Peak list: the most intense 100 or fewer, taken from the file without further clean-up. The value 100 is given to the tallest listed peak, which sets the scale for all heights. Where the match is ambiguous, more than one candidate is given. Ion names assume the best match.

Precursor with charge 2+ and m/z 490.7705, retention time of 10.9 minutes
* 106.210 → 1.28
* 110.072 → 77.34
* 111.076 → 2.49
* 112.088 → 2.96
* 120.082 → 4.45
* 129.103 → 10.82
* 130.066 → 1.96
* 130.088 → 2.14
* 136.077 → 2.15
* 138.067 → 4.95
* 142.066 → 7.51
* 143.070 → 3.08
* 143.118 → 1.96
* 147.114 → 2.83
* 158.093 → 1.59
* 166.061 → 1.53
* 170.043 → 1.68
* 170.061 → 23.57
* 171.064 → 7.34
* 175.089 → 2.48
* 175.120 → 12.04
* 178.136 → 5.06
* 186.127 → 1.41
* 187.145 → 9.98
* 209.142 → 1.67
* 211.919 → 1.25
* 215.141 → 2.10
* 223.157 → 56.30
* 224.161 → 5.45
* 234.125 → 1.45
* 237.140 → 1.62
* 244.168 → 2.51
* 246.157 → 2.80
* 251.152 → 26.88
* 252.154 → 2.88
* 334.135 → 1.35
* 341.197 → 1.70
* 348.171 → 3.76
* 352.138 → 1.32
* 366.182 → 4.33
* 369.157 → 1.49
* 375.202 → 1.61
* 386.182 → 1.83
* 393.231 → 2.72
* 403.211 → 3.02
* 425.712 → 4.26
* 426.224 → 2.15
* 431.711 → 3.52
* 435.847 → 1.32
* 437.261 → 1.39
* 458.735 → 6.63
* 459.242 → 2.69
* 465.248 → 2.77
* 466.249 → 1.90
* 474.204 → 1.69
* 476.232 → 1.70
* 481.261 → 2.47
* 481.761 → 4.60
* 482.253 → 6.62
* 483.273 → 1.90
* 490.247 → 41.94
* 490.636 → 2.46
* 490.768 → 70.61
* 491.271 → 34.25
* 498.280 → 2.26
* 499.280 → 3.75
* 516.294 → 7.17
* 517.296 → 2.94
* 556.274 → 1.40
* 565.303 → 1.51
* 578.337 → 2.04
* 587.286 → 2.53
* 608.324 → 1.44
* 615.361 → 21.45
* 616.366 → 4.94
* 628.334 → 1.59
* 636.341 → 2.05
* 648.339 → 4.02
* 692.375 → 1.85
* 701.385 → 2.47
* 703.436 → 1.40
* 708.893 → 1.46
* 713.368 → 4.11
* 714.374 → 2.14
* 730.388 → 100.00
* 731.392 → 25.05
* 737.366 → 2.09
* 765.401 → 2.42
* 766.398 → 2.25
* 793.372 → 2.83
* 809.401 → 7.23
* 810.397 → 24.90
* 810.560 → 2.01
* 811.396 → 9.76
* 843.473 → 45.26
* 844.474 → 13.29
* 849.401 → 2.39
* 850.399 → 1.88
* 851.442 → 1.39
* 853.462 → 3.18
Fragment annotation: 175.12 (y1), 403.21 (y3), 516.29 (y4), 615.36 (y5), 730.39 (y6), 843.47 (y7), 251.15 (b2), 366.18 (b3), 465.25 (b4), 578.34 (b5), 692.38 (b6), 158.09 (y1-NH3), 386.18 (y3-NH3), 498.28 (y4-H2O), 713.37 (y6-NH3), 348.17 (b3-H2O), 223.16 (a2), 481.76 (precursor-H2O²⁺), 482.25 (precursor-NH3²⁺), 490.77 (precursor²⁺), 110.07 (H immonium), 112.09 (R-NH3 immonium), 111.08 (H immonium iso1), 224.16 (a2 iso1), 252.15 (b2 iso1), 491.27 (precursor²⁺ iso1), 517.30 (y4 iso1), 616.37 (y5 iso1), 714.37 (y6-NH3 iso1), 731.39 (y6 iso1), 844.47 (y7 iso1)
Proposed peptide: HIDVLNNR
Posterior probability: 99%
Modifications: none; Molecular formula: C41H69N15O13; Precursor error: +6.6 ppm; Intensity explained: 66%; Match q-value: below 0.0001; Protein: Ferritin-related protein (DEACI_2402, A0A8S0WP70); Position in protein: 47-54; Precursor neutral mass: 979.526 Da

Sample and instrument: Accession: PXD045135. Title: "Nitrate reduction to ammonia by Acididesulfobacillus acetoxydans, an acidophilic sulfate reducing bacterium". The sample material stems from Acididesulfobacillus acetoxydans. Recorded for this sample: strain: DSM 29876; material: cells; medium: anoxic basal medium with glycerol and yeast extract; time: mid-exponential phase; treatment: sulfate as electron acceptor (20 mM sulfate). Protein cleavage by trypsin. Fragmentation was carried out by HCD, with Orbitrap Exploris 480 as the instrument.